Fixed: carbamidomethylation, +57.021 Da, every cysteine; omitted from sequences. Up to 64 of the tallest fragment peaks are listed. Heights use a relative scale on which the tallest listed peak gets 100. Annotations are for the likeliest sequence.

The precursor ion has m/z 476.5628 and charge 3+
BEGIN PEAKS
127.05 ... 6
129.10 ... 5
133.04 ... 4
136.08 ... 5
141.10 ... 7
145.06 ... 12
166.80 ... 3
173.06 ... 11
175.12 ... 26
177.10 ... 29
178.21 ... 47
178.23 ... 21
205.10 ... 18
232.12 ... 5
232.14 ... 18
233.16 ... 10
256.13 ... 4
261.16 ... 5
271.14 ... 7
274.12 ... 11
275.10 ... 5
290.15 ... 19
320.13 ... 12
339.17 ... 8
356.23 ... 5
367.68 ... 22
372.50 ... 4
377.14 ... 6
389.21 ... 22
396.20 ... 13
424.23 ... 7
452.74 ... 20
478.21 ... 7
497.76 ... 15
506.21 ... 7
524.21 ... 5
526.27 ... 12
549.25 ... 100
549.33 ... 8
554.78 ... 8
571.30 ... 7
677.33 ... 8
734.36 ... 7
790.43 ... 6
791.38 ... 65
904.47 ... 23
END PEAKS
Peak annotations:
- y1 +R, 175.12
- y2 +D, 290.15
- y3 +V, 389.21
- y4 +C, 549.25
- y5 +K(+114.04), 791.38
- y5²⁺, 396.20
- y6 +I, 904.47
- y6²⁺, 452.74
- y7²⁺ +F, 526.27
- y8²⁺ +G, 554.78
- b2 +DG, 173.06
- b3 +F, 320.13
- b4 +G, 377.14
- b5 +F, 524.21
- b5-H2O, 506.21
- a2, 145.06
- internal GF-CO, 177.10
- internal GF, 205.10
- internal FI-CO, 233.16
- internal FI, 261.16
- internal IK(+114.04), 356.23
- C(cam) immonium, 133.04
First choice: DGFGFIK(+114.04)CVDR
Assignment confidence: confident
Mods: a diglycine remnant of ubiquitin on K7
Share of listed intensity explained: 64%
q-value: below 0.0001
Taxon: Homo sapiens
Precursor neutral mass: 1426.667 Da

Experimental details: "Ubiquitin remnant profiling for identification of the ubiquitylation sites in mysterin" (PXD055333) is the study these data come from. The sample was obtained from Homo sapiens. Sample details: strain: HEK293T; material: cells; genotype: mysterin wild type overexpression; extract: K-ε-GG ubiquitin remnant peptide enrichment. Protease: trypsin. MS/MS on Orbitrap Fusion Lumos, fragmentation by HCD.